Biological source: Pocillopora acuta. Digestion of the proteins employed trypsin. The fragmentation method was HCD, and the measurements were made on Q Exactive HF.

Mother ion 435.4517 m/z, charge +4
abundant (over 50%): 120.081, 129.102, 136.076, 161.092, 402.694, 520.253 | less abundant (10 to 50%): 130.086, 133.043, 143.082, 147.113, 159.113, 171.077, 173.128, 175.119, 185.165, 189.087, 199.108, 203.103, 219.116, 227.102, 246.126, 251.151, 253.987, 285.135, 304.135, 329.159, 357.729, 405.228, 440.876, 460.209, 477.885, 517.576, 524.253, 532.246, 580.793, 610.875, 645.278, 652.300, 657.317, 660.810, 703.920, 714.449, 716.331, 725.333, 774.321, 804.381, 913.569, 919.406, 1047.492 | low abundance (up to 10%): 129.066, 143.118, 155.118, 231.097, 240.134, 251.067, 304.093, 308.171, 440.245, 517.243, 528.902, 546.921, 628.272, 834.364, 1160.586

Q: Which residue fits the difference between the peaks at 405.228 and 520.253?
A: Measured gap 115.025 versus residue mass 115.027: a match to aspartate (D).

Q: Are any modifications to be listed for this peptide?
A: Yes, modified as follows: carbamidomethylation on C5.

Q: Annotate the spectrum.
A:
immonium F: 120.08
immonium C(cam): 133.04
a2: 161.09
b2-H2O: 171.08
y1: 175.12
b2: 189.09
int(TE-CO): 203.10
int(TE): 231.10
int(FH): 285.14
y5++: 329.16
y6++: 402.69
y3: 405.23
y10+++: 440.88
y7++: 460.21
int(C(cam)LKD): 517.24
y12+++: 517.58
y4: 520.25
y8++: 524.25
y9++: 580.79
y10-NH3++: 652.30
y5: 657.32
y10++: 660.81
y11-H2O++: 716.33
y11++: 725.33
b13-NH3++: 774.32
y6: 804.38
y7: 919.41
y8: 1047.49
y9: 1160.59

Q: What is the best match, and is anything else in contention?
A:
1. TSTEC(cam)LKDFHDMVR [very strong, 99%]

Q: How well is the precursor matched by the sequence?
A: Theoretical m/z = 435.4526, thus error = -2.2 ppm.

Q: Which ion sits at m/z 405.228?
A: m/z 405.228 is identified as y3, representing the last 3 residues (MVR), charge 1+.

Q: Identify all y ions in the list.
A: y1, y3, y4, y5, y6, y7, y8, y9, y10, y11 and y12.